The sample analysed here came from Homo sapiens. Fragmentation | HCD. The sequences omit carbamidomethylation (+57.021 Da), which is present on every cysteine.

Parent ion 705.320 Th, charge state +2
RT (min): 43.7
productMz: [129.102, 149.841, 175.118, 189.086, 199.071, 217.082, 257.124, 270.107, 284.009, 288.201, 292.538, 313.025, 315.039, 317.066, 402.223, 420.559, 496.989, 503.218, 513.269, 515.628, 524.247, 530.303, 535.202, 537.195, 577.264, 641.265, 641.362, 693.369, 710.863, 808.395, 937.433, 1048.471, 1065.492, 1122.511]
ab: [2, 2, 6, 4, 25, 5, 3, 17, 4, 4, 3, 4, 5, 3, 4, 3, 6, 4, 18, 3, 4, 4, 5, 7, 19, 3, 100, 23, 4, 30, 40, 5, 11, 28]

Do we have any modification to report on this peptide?
None to report.

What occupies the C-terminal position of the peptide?
Arginine (R)

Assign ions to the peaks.
175.118 [y1+] | 189.086 [a2+] | 199.071 [b2-H2O+] | 217.082 [b2+] | 257.124 [internal-AGQ] | 270.107 [b3-H2O+] | 288.201 [y2+] | 524.247 [y8-H2O++] | 530.303 [y4+] | 693.369 [y5+] | 808.395 [y6+] | 937.433 [y7+] | 1048.471 [y8-NH3+] | 1065.492 [y8+] | 1122.511 [y9+]

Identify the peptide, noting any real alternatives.
1. DTAGQEDYNQLR	very high, 99%